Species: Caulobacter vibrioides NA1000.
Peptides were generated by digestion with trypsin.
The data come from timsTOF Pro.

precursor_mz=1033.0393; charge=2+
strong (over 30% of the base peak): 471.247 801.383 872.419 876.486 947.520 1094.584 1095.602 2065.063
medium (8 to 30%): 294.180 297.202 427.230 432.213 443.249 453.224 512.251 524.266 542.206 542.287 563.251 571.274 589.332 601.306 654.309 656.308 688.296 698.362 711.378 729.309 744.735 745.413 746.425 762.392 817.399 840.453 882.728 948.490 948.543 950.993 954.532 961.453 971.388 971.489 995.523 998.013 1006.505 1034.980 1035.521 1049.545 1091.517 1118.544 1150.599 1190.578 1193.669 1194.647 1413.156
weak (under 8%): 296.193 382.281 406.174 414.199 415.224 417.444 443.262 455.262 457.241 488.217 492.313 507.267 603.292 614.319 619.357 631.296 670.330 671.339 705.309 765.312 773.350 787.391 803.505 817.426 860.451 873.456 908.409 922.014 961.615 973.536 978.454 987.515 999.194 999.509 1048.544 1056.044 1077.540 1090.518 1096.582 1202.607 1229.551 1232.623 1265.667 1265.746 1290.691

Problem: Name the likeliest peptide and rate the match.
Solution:
  ELVEAQMAVFAPGETVVFK - 95%

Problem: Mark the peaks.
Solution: 294.180 (y2), 492.313 (y4), 876.486 (y8), 947.520 (y9), 1094.584 (y10), 1193.669 (y11), 698.362 (y13(2+)), 762.392 (y14(2+)), 471.247 (b4), 542.287 (b5), 670.330 (b6), 801.383 (b7), 872.419 (b8), 971.489 (b9), 1118.544 (b10), 1077.540 (y10-NH3), 524.266 (b5-H2O), 443.249 (a4), 2065.063 (p)

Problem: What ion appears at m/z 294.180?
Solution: The signal at m/z 294.180 corresponds to y2, namely the last 2 residues (FK), charge 1+.

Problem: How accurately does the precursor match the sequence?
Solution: Taking 1033.0374 as the calculated m/z, the error equals +1.9 ppm.

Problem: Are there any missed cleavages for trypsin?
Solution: No.

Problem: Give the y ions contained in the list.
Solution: y2, y4, y8, y9, y10, y11, y13 and y14.